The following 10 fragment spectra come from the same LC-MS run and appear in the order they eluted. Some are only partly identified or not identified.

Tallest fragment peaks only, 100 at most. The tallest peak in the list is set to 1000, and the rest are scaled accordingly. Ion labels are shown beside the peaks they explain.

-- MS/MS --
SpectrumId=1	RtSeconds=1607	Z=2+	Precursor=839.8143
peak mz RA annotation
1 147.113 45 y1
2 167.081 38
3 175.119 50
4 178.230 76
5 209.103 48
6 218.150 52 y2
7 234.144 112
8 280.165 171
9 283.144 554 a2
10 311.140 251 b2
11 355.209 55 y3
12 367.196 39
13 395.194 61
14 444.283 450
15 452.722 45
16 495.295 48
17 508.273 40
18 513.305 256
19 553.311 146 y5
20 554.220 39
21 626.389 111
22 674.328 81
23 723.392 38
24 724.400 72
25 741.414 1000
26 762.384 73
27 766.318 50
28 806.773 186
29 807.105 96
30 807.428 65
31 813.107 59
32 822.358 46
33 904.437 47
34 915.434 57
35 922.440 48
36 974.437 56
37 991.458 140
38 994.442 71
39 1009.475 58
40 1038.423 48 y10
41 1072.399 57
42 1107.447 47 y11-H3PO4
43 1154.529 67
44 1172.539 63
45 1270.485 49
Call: FYYS(+79.97)SGSSS(+79.97)PTHAK
Estimated confidence: 55%
Not ruled out: FYYS(+79.97)SGS(+79.97)SSPTHAK - 10%; FYYS(+79.97)SGSS(+79.97)SPTHAK - 10%; FYYS(+79.97)S(+79.97)GSSSPTHAK - 10%
The doubt is over which residue is modified.
Source protein: Claudin-11 (Cldn11, Q60771)

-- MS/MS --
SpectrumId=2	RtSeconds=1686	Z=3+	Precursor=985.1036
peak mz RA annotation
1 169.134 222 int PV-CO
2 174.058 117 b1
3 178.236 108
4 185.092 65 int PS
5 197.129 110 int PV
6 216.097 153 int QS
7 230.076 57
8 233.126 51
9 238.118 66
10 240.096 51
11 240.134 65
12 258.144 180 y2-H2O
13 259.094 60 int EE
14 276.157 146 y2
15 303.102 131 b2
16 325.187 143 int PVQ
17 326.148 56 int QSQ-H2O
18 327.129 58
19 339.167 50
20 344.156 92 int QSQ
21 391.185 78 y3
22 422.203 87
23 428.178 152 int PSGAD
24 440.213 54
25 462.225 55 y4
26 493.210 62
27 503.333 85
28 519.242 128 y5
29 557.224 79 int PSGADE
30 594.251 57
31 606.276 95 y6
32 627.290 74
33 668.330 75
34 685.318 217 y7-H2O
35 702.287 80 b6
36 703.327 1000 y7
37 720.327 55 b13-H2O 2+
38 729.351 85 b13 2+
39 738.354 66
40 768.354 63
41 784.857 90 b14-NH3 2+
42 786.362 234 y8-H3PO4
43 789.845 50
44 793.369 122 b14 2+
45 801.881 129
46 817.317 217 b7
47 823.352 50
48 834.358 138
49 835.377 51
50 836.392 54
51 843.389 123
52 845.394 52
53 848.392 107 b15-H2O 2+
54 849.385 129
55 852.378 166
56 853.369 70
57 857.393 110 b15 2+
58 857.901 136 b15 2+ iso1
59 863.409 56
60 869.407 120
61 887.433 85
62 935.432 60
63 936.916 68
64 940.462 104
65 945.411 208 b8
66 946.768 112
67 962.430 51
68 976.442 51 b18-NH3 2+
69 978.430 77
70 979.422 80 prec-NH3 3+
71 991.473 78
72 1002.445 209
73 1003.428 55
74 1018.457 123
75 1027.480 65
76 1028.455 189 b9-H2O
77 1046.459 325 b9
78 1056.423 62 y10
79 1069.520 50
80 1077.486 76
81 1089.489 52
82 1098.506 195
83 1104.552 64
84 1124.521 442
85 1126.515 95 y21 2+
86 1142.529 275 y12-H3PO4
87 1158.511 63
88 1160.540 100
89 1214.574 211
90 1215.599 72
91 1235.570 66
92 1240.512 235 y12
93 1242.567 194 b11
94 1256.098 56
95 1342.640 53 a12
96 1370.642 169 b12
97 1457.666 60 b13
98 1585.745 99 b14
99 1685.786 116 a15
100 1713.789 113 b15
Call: (+42.01)-MEEGGRDKTPVQSQQPSATT(+79.97)PSGADEK
Estimated confidence: 95%
Error: +2.8 ppm | Source protein: 26S proteasome non-ATPase regulatory subunit 2 (Psmd2, Q8VDM4)

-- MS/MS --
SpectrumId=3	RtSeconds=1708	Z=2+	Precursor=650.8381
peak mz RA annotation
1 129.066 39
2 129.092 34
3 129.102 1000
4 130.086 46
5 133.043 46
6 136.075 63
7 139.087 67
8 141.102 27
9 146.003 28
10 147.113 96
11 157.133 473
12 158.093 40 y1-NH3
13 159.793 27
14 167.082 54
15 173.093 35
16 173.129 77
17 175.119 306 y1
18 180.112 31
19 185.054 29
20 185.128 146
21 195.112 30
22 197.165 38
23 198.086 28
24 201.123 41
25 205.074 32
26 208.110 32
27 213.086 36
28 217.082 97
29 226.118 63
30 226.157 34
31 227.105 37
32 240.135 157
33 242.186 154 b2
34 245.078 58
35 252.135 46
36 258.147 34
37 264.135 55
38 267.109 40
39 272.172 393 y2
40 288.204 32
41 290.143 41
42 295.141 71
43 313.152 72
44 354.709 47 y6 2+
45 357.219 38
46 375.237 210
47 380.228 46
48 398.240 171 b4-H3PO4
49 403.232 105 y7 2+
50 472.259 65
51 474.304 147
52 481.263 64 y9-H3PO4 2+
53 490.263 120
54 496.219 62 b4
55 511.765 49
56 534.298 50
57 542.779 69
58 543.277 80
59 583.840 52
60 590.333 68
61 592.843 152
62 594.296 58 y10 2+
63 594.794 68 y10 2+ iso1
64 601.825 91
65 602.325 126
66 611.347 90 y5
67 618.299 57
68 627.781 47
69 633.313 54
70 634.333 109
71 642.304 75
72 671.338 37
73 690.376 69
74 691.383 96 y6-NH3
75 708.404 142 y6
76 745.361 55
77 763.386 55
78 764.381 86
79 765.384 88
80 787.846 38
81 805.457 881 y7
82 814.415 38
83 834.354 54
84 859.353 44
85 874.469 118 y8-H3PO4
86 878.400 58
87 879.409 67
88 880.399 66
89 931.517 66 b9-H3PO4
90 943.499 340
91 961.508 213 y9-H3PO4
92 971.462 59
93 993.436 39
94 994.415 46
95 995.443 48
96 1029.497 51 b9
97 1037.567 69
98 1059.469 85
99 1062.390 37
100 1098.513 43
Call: LKSS(+79.97)PPPLEPR
Estimated confidence: 90%
Not ruled out: LKS(+79.97)SPPPLEPR - 10%
The doubt is over which residue is modified.
Error: +2.2 ppm | Source protein: Glutamate receptor interacting protein 2 (Grip2, G3XA20)

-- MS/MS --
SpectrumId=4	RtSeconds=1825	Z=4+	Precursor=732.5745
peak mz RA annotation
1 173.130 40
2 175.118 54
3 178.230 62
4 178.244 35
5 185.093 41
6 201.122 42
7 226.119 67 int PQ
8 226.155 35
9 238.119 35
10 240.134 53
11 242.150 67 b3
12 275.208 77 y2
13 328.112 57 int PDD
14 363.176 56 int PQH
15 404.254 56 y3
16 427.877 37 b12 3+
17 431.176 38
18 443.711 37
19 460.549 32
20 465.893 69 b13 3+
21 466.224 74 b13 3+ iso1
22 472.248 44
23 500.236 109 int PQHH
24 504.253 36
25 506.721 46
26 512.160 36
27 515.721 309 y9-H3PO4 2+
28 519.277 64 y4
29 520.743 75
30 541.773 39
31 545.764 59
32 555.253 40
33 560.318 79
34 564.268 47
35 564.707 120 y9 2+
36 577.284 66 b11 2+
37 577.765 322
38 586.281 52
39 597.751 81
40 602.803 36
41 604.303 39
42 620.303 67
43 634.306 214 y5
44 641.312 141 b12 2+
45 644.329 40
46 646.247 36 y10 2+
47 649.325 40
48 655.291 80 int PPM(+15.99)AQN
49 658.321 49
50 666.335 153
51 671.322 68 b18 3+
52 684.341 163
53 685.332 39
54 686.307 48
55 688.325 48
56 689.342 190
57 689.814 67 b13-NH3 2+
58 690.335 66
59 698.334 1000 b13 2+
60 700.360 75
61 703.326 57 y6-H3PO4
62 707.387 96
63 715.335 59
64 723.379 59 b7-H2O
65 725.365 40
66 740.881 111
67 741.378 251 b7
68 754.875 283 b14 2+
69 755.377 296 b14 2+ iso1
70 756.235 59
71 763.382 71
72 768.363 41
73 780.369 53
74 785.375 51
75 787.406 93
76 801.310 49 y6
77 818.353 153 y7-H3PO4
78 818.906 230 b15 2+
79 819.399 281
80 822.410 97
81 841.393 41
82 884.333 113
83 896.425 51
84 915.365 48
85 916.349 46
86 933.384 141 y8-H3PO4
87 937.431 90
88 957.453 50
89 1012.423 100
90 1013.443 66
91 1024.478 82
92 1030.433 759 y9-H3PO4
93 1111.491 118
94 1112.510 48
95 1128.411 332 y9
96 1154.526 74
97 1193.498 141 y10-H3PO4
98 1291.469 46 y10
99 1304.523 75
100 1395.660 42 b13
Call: AGIPQHHPPM(+15.99)AQNLQYPDDS(+79.97)DDEKK
Estimated confidence: 99%
Error: +3.3 ppm | Source protein: Nectin-1 (Nectin1, Q9JKF6)

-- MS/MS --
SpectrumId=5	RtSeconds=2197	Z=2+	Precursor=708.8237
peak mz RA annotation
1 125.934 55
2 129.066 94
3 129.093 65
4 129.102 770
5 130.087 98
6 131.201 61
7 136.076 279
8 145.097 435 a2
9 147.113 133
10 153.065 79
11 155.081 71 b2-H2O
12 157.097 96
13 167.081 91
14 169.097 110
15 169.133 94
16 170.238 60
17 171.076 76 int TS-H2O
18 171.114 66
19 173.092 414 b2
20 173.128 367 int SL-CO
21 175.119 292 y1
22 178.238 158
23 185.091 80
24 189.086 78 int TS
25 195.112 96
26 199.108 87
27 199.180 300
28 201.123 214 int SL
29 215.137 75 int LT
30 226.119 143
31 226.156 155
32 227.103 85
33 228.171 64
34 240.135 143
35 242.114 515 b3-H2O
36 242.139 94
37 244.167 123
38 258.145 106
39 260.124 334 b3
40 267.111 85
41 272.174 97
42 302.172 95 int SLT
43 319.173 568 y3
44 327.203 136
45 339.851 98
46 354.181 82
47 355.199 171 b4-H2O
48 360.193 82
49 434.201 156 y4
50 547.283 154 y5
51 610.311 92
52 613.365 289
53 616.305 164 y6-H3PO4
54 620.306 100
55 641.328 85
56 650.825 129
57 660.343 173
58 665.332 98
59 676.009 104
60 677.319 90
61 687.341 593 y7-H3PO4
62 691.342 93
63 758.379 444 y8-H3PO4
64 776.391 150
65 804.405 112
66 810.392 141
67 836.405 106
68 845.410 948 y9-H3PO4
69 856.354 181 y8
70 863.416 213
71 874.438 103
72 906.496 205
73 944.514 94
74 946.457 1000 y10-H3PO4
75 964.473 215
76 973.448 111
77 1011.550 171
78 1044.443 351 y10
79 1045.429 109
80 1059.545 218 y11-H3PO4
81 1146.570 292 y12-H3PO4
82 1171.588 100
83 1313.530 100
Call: TASLTSAAS(+79.97)IDGSR
Estimated confidence: 99%
Error: +2.5 ppm | Source protein: Protein NDRG2 (Ndrg2, Q9QYG0)

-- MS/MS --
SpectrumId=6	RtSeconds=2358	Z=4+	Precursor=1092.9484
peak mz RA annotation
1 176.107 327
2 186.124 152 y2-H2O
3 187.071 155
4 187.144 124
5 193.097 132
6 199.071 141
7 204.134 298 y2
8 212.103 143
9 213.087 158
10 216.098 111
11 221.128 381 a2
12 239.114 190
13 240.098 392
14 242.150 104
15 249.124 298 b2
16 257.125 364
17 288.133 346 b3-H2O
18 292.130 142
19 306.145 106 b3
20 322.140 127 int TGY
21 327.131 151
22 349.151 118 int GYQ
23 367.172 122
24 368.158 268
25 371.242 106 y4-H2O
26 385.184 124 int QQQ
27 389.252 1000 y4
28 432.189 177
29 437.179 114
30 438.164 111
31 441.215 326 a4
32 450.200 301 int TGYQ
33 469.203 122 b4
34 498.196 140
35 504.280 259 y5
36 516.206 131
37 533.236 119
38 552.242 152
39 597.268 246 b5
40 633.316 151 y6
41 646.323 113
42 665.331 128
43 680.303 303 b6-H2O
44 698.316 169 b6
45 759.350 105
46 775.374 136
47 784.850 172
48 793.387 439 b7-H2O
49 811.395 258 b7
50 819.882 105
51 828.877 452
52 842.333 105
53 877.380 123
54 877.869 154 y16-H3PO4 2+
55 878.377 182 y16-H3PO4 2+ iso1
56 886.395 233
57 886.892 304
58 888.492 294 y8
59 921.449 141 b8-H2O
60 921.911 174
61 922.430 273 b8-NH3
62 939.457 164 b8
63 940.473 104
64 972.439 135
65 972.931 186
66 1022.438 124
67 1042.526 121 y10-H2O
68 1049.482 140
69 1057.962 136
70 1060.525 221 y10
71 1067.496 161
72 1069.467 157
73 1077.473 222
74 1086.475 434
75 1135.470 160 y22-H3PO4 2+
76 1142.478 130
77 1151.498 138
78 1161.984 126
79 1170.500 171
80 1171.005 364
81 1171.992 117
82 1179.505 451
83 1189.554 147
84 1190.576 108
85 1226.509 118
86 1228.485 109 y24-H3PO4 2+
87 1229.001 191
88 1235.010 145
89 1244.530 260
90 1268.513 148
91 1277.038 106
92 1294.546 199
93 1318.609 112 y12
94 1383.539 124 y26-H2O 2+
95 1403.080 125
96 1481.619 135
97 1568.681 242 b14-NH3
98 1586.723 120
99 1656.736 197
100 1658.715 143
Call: FTGYQTIQQQSSSETEGEGGNTADAS(+79.97)S(+79.97)EEEGDRVEDGKGK
Estimated confidence: 85%
Error: +3.3 ppm | Source protein: Hepatoma-derived growth factor-related protein 3 (Hdgfl3, Q9JMG7)

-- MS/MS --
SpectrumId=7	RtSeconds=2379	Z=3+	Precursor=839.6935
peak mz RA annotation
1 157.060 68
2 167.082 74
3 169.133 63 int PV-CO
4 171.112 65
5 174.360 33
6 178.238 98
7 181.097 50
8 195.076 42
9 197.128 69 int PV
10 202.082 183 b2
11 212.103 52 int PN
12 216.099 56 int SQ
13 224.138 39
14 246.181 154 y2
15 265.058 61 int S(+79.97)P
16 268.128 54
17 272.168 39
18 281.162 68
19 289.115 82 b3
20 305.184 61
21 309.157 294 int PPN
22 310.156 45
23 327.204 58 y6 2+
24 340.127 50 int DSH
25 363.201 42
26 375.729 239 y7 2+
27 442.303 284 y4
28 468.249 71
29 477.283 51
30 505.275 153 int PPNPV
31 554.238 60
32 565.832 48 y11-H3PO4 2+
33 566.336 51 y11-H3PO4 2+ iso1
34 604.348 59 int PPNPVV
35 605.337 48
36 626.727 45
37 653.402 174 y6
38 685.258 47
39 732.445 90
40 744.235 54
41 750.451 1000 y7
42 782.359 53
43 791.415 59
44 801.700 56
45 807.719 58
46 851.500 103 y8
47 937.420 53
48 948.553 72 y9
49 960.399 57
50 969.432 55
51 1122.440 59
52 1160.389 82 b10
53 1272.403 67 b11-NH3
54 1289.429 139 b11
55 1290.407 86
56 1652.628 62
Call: SNSQC(+57.02)DSHDEEIS(+79.97)PTPPNPVVK
Estimated confidence: 90%
Error: +2.4 ppm | Source protein: cAMP-dependent protein kinase type I-beta regulatory subunit (Prkar1b, P12849)

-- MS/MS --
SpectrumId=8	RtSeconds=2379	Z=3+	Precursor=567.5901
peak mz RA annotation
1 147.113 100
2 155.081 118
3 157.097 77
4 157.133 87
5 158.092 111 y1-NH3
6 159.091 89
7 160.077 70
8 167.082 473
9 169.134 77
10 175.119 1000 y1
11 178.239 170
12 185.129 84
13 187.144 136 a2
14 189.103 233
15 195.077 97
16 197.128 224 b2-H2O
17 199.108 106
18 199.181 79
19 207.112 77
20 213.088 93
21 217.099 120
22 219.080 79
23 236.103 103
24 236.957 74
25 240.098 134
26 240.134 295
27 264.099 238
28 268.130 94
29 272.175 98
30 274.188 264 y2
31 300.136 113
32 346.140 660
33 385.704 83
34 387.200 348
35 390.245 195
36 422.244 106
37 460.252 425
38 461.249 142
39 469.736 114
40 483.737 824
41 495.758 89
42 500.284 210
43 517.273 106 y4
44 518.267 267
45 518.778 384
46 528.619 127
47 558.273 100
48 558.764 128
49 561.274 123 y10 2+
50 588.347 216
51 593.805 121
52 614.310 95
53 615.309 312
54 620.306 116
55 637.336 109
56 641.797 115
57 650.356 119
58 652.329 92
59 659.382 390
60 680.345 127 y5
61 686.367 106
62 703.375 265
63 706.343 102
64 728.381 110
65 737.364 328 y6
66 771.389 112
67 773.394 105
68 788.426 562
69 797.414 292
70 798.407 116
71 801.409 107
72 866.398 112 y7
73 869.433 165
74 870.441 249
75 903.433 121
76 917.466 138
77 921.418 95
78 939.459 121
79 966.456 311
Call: TLS(+79.97)PTPSAEGYQDVR
Estimated confidence: 45%
Not ruled out: TLSPT(+79.97)PSAEGYQDVR - 25%; T(+79.97)LSPTPSAEGYQDVR - 25%
The doubt is over which residue is modified.
Source protein: Actin-binding LIM protein 1 (Ablim1, Q8K4G5)

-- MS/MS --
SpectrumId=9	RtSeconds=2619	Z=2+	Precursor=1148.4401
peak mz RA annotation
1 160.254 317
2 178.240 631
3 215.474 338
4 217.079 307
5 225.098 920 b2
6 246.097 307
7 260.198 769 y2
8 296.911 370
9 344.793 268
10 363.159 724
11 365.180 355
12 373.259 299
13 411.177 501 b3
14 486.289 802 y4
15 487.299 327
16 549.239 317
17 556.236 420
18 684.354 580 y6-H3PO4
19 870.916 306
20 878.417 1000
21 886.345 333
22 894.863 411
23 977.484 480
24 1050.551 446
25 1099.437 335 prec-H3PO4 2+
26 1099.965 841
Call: HSWHDEDDETFDES(+79.97)PELK
Estimated confidence: 90%
Error: +0.7 ppm | Source protein: Protein piccolo (Pclo, Q9QYX7)

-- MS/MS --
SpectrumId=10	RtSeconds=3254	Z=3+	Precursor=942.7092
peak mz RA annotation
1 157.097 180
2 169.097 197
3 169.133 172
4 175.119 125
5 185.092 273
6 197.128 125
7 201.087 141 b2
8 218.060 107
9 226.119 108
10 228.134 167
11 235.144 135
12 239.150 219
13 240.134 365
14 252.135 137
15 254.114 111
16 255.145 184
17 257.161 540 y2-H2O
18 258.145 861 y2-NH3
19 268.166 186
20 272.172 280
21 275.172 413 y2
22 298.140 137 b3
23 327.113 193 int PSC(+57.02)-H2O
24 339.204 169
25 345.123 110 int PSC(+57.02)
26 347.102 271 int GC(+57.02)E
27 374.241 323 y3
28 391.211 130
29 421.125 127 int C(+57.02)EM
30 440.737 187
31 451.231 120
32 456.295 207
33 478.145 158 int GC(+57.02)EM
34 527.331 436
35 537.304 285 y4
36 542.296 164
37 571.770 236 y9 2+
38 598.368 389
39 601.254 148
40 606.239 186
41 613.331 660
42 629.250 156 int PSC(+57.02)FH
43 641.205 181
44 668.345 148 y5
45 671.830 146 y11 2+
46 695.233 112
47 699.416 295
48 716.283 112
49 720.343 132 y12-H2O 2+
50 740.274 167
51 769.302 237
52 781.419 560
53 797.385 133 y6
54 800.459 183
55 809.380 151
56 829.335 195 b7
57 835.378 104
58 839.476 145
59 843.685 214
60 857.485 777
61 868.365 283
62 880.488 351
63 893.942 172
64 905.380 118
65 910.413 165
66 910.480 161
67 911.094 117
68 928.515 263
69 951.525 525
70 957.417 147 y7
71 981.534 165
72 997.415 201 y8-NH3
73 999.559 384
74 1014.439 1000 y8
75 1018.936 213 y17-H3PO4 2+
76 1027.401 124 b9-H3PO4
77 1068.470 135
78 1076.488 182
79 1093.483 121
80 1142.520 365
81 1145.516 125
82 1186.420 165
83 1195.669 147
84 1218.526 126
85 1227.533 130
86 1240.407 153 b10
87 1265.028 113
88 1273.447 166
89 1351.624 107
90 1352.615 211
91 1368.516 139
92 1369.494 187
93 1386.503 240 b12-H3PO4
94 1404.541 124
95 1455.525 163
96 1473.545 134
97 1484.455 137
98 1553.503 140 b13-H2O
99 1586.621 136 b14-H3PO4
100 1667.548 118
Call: (+42.01)-ASPSC(+57.02)FHS(+79.97)EDEDSLKGC(+57.02)EMYVQK
Estimated confidence: 90%
Not ruled out: (+42.01)-ASPSC(+57.02)FHSEDEDS(+79.97)LKGC(+57.02)EMYVQK - 5%
The doubt is over which residue is modified.
Error: +1.3 ppm | Source protein: cAMP-dependent protein kinase type I-beta regulatory subunit (Prkar1b, P12849)

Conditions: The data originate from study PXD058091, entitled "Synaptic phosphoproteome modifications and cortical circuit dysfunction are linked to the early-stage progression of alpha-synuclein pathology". Organism of origin: Mus musculus. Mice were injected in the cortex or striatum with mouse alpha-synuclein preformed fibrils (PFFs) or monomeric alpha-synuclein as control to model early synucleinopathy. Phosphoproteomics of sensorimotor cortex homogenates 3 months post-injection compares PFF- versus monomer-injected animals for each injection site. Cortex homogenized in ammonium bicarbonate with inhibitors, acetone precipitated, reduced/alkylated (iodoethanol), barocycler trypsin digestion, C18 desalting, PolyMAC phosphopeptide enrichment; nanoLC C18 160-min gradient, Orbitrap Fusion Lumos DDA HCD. Enzyme used for proteolysis: trypsin. For these measurements the instrument was Orbitrap Fusion Lumos and fragmentation was done by HCD.